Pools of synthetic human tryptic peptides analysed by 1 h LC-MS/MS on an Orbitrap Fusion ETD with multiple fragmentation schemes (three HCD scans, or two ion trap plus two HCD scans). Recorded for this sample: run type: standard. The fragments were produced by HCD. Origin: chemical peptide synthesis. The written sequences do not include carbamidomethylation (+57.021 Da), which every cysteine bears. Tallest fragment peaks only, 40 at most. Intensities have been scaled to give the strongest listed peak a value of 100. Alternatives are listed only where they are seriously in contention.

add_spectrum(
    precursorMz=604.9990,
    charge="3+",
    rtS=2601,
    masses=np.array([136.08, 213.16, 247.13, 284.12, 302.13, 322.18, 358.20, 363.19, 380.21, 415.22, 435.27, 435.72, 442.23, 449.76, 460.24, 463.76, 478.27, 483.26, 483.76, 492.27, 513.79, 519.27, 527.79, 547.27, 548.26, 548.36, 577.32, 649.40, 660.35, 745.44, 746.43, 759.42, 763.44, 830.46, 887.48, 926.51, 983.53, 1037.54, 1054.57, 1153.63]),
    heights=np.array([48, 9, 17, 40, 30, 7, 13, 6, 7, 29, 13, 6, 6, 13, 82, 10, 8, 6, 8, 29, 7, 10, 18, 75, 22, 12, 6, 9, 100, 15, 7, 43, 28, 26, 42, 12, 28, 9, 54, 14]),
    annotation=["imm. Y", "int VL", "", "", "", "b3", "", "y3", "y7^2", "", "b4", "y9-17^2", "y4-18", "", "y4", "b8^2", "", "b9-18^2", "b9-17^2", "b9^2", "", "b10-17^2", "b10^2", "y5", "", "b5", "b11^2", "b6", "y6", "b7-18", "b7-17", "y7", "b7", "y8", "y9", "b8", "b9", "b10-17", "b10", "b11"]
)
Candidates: {"AIHLITNYGAVLSPSEK": "99%"}
Modifications: none
Calculated monoisotopic mass: 1811.9781 Da
Precursor error: -1.6 ppm